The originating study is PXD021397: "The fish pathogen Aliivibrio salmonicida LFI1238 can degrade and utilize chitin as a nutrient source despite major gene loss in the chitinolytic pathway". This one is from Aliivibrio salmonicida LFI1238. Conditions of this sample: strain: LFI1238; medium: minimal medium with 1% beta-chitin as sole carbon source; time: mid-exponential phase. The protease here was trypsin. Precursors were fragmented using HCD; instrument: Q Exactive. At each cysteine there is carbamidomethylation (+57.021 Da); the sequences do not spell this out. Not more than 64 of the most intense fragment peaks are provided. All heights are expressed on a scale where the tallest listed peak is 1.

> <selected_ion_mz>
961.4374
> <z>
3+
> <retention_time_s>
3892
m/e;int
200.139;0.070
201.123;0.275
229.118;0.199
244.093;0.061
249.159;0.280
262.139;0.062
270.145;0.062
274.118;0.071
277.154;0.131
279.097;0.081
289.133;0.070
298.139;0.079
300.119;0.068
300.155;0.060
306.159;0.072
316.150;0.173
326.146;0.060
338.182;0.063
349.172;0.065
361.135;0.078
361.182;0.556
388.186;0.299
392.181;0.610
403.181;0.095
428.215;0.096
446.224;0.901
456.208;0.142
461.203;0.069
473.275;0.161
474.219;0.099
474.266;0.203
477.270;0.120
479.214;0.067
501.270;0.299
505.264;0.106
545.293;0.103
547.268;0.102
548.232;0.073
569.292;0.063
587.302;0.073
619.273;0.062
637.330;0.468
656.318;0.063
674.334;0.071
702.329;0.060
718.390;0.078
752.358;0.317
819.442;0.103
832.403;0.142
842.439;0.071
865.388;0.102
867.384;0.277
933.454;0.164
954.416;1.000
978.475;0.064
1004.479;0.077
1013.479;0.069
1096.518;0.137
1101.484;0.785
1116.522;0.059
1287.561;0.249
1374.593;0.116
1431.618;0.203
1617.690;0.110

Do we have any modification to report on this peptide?
No, there is none to report.

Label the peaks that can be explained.
361.182: y3 | 474.266: y4 | 637.330: y5 | 752.358: y6 | 867.384: y7 | 954.416: y8 | 1101.484: y9 | 1287.561: y10 | 1374.593: y11 | 1431.618: y12 | 1617.690: y14 | 277.154: b2 | 392.181: b3 | 505.264: b4 | 865.388: b8 | 978.475: b9 | 249.159: a2 | 477.270: a4 | 201.123: IS internal | 229.118: DI internal | 244.093: DAG internal | 274.118: SW internal | 279.097: YD internal | 298.139: DIS-H2O internal | 300.155: ADL internal | 316.150: DIS internal | 361.135: SSAD internal | 403.181: DISS internal | 479.214: YDIS internal

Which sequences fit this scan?
#1 LYDISSADLSSIDAGSWFSDDYIGER [99%]